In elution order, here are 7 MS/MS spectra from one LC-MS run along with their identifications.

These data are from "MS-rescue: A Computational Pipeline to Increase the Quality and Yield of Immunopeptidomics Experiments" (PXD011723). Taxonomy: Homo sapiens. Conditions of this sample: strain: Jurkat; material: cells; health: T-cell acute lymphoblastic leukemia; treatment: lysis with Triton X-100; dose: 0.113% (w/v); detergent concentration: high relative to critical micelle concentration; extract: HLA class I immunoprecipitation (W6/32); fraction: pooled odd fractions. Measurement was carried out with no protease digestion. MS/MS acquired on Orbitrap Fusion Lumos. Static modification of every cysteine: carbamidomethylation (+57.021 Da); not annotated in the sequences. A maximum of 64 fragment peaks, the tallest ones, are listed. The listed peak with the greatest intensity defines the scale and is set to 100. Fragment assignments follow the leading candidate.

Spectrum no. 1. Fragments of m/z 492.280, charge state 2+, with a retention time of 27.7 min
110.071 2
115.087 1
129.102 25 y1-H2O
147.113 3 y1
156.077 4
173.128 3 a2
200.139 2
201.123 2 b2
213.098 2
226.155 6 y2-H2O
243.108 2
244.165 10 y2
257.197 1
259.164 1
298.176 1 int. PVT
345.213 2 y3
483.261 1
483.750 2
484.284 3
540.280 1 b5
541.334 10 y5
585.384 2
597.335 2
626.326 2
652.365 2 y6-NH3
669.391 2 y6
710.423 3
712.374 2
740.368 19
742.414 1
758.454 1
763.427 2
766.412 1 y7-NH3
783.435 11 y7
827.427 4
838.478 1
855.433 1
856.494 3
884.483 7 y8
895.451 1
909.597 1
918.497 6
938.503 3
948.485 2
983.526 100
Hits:
- VTNQPVTPK (confidence 99%)
PTMs: none
Share of listed intensity explained: 33%
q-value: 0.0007
Protein's organism: Homo sapiens
Order not shown by the fragments: none

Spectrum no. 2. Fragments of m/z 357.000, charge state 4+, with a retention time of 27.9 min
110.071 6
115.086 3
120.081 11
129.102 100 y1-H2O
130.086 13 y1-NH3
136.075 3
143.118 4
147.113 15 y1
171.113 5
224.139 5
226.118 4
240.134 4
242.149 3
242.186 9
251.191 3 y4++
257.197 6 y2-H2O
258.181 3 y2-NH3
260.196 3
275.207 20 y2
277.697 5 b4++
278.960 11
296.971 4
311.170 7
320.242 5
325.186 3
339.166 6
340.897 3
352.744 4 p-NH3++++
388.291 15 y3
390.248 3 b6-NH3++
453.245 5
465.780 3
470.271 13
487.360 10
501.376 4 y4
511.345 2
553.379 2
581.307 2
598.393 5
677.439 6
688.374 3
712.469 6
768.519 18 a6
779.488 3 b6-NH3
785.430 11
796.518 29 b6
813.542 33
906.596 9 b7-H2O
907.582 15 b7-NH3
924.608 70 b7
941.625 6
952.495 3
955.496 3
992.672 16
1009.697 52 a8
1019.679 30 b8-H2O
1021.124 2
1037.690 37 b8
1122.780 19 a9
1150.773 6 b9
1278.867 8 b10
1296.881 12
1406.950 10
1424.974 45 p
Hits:
- RIRKLEKLIKK (confidence 99%)
PTMs: none
Share of listed intensity explained: 68%
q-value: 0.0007
Protein's organism: Homo sapiens
Order not shown by the fragments: R1-K4, L5-E6

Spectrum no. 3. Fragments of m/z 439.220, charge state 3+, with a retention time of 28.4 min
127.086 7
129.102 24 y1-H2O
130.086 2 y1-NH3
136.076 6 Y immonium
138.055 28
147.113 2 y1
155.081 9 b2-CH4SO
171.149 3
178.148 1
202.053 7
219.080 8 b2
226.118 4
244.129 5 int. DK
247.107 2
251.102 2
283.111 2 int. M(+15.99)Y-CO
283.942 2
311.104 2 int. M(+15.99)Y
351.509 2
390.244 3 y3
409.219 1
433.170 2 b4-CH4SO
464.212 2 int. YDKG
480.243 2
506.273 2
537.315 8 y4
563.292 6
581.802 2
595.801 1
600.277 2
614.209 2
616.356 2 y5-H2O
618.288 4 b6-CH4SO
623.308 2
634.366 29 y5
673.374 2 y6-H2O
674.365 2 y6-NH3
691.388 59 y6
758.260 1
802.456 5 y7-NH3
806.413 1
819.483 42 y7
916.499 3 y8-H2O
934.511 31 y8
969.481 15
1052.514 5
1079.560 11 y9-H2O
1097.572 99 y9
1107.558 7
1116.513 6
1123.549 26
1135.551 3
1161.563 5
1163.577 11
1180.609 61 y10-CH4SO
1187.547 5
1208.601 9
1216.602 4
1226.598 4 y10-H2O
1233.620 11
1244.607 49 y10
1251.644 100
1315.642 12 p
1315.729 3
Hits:
- AM(+15.99)YDKGPFRSK (confidence 99%)
PTMs: oxidation on M2
Share of listed intensity explained: 63%
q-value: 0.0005
Protein's organism: Homo sapiens
Order not shown by the fragments: R9-S10

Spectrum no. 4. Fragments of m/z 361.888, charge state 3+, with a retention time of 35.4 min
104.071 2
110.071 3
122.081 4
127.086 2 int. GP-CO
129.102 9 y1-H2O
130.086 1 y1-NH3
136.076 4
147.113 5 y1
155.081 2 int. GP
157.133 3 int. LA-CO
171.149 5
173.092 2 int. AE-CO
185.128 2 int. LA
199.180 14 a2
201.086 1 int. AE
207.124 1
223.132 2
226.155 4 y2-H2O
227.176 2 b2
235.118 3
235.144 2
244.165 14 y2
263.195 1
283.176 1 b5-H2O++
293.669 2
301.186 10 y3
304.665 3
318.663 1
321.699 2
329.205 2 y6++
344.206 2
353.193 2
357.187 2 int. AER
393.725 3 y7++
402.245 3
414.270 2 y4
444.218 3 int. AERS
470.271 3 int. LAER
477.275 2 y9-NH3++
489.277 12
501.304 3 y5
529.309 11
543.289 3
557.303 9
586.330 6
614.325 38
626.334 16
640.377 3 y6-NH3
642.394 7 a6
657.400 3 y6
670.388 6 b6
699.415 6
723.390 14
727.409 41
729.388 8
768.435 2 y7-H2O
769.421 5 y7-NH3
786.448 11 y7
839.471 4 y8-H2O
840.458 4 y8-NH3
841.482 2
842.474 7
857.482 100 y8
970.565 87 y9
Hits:
- ILAERSLGPK (confidence 99%)
PTMs: none
Share of listed intensity explained: 60%
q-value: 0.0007
Protein's organism: Homo sapiens
Order not shown by the fragments: none

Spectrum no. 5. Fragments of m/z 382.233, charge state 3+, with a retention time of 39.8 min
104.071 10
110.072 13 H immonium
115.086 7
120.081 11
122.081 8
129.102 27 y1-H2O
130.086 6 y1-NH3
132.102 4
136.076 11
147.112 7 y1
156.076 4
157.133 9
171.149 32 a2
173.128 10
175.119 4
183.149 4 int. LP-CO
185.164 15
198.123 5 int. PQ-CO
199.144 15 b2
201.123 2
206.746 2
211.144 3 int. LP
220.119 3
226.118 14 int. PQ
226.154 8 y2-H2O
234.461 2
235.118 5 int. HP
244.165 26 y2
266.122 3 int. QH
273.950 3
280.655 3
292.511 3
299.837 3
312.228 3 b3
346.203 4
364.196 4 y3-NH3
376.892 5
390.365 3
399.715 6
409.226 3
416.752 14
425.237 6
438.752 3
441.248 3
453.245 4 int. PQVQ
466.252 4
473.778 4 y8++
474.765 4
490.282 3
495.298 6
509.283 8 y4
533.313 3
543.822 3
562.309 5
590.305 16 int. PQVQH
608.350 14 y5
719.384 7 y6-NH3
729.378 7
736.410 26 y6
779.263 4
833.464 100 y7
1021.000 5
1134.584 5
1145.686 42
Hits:
- VVLPQVQHPK (confidence 99%)
PTMs: none
Share of listed intensity explained: 58%
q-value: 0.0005
Protein's organism: Homo sapiens
Order not shown by the fragments: Q7-H8

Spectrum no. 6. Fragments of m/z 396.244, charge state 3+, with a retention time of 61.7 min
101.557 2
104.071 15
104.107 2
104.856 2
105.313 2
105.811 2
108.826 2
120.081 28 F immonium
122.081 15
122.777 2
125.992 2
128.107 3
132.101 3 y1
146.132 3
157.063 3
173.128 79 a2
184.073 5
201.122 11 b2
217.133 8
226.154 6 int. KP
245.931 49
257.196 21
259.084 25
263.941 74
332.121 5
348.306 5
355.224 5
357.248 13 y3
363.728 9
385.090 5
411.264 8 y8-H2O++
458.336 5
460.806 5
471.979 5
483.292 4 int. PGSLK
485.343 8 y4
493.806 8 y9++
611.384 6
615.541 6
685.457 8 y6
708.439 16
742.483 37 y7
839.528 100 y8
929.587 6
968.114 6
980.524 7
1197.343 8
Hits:
- SLFPGSLKPKL (confidence 99%)
PTMs: none
Share of listed intensity explained: 49%
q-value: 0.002
Protein's organism: Homo sapiens
Order not shown by the fragments: S1-L2, S6-L7, P9-K10

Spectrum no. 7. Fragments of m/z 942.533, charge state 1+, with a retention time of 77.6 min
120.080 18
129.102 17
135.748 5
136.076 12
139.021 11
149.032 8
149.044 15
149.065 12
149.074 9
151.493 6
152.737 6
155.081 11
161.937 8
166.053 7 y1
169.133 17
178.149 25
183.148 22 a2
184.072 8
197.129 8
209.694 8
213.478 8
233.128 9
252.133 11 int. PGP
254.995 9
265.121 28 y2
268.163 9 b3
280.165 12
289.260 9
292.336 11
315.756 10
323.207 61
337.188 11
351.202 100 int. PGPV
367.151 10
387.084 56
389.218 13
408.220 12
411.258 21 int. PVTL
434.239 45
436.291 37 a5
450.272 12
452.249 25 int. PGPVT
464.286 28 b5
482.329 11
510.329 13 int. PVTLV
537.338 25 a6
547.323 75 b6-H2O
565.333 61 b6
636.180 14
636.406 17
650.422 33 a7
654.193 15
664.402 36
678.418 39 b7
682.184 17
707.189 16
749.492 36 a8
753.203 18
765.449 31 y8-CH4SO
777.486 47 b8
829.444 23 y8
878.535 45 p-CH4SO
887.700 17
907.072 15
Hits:
- LPGPVTLVM(+15.99) (confidence 99%)
PTMs: oxidation on M9
Share of listed intensity explained: 52%
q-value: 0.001
Protein's organism: Homo sapiens
Order not shown by the fragments: P2-G3, P4-V5